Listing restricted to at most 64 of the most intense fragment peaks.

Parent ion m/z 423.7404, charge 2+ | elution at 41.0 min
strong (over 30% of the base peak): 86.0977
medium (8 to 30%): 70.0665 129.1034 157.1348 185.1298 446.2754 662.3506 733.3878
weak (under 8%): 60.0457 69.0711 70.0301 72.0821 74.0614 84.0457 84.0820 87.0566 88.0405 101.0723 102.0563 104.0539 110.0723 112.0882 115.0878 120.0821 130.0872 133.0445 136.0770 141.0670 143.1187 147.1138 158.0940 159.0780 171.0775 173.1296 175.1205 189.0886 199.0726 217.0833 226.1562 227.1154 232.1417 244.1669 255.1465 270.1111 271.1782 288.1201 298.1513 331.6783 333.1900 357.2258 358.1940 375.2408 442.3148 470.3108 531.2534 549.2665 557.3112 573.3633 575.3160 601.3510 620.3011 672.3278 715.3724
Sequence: IASEASRL
Chance of being right: 0.99
Mods: none
Chemical formula: C35H63N11O13
Intensity explained: 70%
Bonds covered: 6 of 7
Stretches of unproven order: S6-R7
Labelled peaks: 60.0457 [imm. S], 84.0457 [imm. E-H2O], 86.0977 [imm. L/I], 102.0563 [imm. E], 112.0882 [imm. R-NH3], 141.0670 [internal AS-H2O], 157.1348 [a2+], 159.0780 [internal AS], 185.1298 [b2+], 189.0886 [internal SE-CO], 199.0726 [internal SE-H2O], 217.0833 [internal SE], 244.1669 [a3+], 270.1111 [internal ASE-H2O], 271.1782 [y2-NH3+], 288.1201 [internal ASE], 331.6783 [y6++], 357.2258 [y3-H2O+], 358.1940 [b7++], 375.2408 [y3+], 446.2754 [y4+], 557.3112 [y5-H2O+], 575.3160 [y5+], 662.3506 [y6+], 715.3724 [b7+], 733.3878 [y7+]

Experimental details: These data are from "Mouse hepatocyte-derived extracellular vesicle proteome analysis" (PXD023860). Sample species: Mus musculus. The sample: strain: AML12; material: extracellular vesicles from hepatocyte conditioned medium; genotype: wild type; medium: serum-free medium; time: 48 h conditioning; extract: ultracentrifugation EV pellet. The protease used was trypsin. Acquisition instrument: Q Exactive.